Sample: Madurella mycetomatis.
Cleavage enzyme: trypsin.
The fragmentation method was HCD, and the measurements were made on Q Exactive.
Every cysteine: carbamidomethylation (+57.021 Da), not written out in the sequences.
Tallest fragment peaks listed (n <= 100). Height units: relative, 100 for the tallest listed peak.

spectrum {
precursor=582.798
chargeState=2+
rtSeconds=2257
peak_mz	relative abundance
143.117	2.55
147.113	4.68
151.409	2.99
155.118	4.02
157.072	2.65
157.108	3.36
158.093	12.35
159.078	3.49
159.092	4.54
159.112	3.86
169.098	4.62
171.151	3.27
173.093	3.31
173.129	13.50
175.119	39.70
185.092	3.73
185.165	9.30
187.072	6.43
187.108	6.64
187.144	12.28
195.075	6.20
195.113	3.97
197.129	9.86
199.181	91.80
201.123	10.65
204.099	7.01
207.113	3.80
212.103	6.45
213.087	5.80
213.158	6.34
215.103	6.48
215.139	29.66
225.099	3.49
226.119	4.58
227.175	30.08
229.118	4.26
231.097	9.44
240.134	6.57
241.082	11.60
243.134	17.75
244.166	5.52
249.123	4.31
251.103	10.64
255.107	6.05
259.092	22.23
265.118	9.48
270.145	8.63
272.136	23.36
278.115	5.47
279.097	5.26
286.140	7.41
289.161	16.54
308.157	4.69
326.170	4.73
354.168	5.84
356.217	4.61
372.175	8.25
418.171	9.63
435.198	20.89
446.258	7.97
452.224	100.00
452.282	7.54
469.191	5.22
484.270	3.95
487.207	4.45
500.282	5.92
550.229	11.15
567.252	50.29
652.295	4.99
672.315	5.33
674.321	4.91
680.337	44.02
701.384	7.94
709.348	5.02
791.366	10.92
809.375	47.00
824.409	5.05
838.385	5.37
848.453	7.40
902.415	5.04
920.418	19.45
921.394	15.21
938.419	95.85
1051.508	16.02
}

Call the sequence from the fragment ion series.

The precursor m/z of 582.798 at charge 2+ translates to a neutral mass of 1163.581 Da.

y series | from C-terminus | start H2O + H+ (19.018):
y1 175.119: +156.101 = R
y2 289.161: +114.042 = N
y3 452.224: +163.063 = Y
y4 567.252: +115.028 = D
y5 680.337: +113.085 = L/I
y6 809.375: +129.038 = E
y7 938.419: +129.044 = E
y8 1051.508: +113.089 = L/I
Remainder from the last y ion to MH+: 113.08 = L/I

In the b series, reading runs from the N-terminus and begins at a proton (1.007):
b2 227.175: +226.168 = possibly L/I + L/I
b3 356.217: +129.042 = E

The peptide assignment is LLEEIDYNR, for which the calculated mass is 1163.582 Da. These steps cannot tell L from I.

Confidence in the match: 0.99
Peak labels: [(157.108, "y1-H2O"), (158.093, "y1-NH3"), (175.119, "y1"), (199.181, "a2"), (201.123, "int ID-CO"), (215.139, "int LE-CO"), (227.175, "b2"), (229.118, "int ID"), (231.097, "int EE-CO"), (241.082, "int EE-H2O"), (243.134, "int LE"), (251.103, "int DY-CO"), (259.092, "int EE"), (272.136, "y2-NH3"), (278.115, "int YN"), (279.097, "int DY"), (289.161, "y2"), (354.168, "int LEE-H2O"), (356.217, "b3"), (372.175, "int LEE"), (435.198, "y3-NH3"), (452.224, "y3"), (550.229, "y4-NH3"), (567.252, "y4"), (680.337, "y5"), (791.366, "y6-H2O"), (809.375, "y6"), (920.418, "y7-H2O"), (921.394, "y7-NH3"), (938.419, "y7"), (1051.508, "y8")]